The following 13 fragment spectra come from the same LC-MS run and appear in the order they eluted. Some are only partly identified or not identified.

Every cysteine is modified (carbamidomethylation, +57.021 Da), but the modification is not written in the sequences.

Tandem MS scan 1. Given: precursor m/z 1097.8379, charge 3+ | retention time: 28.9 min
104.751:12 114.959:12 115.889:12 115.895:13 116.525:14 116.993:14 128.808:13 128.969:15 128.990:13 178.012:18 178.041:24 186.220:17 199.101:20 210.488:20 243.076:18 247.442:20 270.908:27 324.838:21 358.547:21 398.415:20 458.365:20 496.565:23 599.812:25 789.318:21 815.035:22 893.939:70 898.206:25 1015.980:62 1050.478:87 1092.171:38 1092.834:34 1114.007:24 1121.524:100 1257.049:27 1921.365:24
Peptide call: unidentified
Measured neutral mass: 3290.492 Da

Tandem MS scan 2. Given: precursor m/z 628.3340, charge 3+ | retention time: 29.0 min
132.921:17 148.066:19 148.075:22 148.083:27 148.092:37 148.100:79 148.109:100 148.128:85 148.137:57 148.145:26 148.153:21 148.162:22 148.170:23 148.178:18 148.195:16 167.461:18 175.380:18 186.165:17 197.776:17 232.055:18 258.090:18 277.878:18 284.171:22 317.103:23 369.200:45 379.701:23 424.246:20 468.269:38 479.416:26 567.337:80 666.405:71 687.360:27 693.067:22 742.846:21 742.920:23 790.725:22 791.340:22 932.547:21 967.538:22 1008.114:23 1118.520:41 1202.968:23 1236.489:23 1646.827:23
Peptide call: not identified
Measured neutral mass: 1881.980 Da

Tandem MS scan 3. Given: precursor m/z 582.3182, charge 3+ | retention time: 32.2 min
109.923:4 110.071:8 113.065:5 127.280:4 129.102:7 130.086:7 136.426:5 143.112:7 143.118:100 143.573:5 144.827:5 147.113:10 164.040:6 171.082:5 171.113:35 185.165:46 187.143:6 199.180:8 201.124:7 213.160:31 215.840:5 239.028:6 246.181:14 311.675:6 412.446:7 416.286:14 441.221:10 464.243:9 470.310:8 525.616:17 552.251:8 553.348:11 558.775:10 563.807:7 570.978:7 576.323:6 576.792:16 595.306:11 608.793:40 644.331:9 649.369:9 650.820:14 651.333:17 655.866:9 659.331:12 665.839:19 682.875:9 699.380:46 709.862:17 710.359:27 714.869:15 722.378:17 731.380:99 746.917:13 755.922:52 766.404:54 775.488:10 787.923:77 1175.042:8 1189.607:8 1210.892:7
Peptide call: no confident match
Measured neutral mass: 1743.933 Da

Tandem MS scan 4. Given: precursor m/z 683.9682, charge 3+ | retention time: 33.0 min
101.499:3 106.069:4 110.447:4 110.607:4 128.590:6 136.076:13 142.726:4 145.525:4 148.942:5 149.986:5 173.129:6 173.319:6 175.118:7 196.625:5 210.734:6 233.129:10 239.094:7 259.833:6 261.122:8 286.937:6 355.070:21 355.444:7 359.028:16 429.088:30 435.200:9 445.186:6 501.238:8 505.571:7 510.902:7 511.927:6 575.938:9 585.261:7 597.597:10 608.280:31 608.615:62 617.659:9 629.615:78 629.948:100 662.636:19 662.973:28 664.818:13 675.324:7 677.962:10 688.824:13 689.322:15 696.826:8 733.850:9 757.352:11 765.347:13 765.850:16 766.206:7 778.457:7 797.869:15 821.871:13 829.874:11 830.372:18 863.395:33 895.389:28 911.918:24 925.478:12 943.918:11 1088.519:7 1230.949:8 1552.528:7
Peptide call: YPM[Oxidation]EHGVVRDWNDMER
Assignment confidence: 0.85
Competing matches: anything else 0.15
Modified residues: oxidation on M3; Formula: C87H128N26O28S2; Measured neutral mass: 2048.883 Da; Residues the ladder does not order: G6-D13, M14-E15
Peak labels: imm(Y) (136.076), y1 (175.118), a2 (233.129), b2 (261.122), y3 (435.200), y15^3 (629.615), y15^3 iso1 (629.948), precursor-CH4SO^3 (662.636), precursor-CH4SO^3 iso1 (662.973), precursor-H2O^3 (677.962), y11^2 (688.824), y11^2 iso1 (689.322), y12^2 (757.352), y13^2 (821.871), y14-CH4SO^2 (863.395), y14^2 (895.389), y15-CH4SO^2 (911.918), y15^2 (943.918)

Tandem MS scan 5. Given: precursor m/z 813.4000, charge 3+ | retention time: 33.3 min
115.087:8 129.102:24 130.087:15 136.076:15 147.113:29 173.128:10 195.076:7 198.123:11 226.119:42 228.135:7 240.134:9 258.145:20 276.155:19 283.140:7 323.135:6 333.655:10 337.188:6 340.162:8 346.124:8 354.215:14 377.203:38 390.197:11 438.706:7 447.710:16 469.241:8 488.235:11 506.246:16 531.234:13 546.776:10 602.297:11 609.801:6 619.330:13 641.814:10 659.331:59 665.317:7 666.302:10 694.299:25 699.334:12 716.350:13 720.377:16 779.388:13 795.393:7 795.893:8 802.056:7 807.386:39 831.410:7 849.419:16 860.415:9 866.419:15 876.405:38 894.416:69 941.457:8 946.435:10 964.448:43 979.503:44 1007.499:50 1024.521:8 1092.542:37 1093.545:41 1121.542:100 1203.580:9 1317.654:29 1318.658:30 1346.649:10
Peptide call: TTISGPDHSKM[Oxidation]SPYISTETITR
Assignment confidence: 0.35
Competing matches: anything else 0.65
Measured neutral mass: 2437.178 Da
Peak labels: imm(Y) (136.076), y5 (619.330), y12-NH3^2 (699.334), y6 (720.377), precursor-H2O^3 (807.386), y16^2 (941.457), b10-NH3 (1007.499), b10 (1024.521)

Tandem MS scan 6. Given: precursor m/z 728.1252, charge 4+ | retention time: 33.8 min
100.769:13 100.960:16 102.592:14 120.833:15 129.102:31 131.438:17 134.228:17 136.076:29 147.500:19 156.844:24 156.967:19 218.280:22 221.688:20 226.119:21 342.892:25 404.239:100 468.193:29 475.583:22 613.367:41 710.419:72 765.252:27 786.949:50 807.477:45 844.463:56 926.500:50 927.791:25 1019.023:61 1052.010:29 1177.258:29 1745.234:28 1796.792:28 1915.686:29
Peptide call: unknown
Measured neutral mass: 2908.472 Da

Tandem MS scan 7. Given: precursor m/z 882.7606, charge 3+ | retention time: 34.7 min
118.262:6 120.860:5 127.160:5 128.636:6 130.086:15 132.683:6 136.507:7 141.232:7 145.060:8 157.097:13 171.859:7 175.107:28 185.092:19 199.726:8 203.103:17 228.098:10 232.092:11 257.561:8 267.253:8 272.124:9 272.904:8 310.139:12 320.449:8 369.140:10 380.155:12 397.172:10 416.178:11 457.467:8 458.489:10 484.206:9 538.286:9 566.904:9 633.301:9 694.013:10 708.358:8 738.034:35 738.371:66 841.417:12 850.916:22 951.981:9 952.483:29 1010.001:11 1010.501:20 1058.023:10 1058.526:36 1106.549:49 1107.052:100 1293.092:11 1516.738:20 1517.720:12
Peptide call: not identified
Measured neutral mass: 2645.260 Da

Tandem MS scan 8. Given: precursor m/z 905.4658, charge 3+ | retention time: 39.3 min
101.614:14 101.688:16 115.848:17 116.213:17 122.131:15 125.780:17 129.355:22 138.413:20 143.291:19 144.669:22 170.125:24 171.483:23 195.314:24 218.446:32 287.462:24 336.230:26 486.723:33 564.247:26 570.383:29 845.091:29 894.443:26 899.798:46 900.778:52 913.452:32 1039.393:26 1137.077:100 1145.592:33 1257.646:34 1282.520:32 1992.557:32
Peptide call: none found
Measured neutral mass: 2713.376 Da

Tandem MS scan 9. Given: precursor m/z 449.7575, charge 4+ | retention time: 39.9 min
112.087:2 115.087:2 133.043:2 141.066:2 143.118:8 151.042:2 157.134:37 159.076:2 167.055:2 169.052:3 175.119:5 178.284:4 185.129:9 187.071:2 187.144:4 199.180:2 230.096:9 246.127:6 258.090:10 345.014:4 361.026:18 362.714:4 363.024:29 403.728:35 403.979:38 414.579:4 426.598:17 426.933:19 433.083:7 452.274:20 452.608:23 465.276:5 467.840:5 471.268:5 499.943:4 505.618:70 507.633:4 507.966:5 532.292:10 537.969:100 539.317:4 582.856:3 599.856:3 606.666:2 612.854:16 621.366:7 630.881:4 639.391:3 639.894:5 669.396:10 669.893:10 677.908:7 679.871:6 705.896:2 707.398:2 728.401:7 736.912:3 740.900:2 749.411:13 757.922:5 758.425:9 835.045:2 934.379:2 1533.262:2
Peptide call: no peptide assigned
Measured neutral mass: 1795.001 Da

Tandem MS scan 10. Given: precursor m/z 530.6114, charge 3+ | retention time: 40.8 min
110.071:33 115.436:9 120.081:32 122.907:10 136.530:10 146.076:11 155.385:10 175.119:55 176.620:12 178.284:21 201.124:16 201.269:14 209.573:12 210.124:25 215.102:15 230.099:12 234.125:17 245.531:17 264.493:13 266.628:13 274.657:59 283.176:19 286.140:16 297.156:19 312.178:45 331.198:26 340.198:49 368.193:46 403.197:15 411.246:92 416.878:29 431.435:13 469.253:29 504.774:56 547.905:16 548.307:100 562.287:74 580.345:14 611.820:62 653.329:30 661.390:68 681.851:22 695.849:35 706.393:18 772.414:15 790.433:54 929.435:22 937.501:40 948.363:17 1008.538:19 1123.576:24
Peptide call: unidentified
Measured neutral mass: 1588.812 Da

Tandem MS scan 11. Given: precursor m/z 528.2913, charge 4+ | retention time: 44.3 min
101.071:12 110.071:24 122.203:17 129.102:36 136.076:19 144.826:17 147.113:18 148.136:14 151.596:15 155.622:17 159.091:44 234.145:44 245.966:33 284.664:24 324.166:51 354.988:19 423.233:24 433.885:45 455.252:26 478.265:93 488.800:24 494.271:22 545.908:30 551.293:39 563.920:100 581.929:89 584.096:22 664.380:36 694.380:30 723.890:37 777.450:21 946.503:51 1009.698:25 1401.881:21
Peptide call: SVHVAGLSWVKPGSVQPFSK
Assignment confidence: 0.90
Modified residues: none; Formula: C98H152N26O26; Measured neutral mass: 2109.136 Da; Residues the ladder does not order: S1-H3, S8-K11, P12-Q16, P17-F18
Peak labels: imm(Q) (101.071), imm(H) (110.071), y1-H2O (129.102), y1 (147.113), imm(W) (159.091), y2 (234.145), b3 (324.166), b4 (423.233), y4 (478.265), b5 (494.271), b6 (551.293), b7 (664.380), b14-H2O^2 (694.380), y13^2 (723.890), y9 (946.503)

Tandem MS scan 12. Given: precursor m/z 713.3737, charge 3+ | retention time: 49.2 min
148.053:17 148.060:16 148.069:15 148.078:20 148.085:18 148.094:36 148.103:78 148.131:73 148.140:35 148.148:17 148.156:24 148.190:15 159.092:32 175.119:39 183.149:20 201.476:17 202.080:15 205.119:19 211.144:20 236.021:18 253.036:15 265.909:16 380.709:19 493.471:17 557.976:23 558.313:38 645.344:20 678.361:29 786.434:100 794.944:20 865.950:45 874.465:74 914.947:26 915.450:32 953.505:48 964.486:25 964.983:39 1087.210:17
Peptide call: no peptide assigned
Measured neutral mass: 2137.099 Da

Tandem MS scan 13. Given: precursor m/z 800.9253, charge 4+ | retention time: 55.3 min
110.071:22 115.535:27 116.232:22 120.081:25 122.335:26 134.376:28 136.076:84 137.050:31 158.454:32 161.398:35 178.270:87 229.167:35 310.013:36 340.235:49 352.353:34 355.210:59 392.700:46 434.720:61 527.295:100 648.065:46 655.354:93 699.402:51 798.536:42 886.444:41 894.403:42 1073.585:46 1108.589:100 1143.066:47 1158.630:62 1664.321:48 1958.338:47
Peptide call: no confident match
Measured neutral mass: 3199.672 Da

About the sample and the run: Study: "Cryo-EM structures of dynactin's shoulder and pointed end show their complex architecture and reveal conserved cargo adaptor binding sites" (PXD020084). Origin (species): Homo sapiens. Recorded for this sample: run type: fraction series; material: purified dynactin complex from brain; treatment: BS3 crosslinking; dose: 1.5 mM BS3; time: 2 hours crosslinking at 4 °C; extract: strong cation exchange crosslink enrichment; fraction: SCX fractions 20-21. Proteins were subjected to digestion with trypsin. Tandem mass spectra were obtained on Orbitrap Fusion Lumos.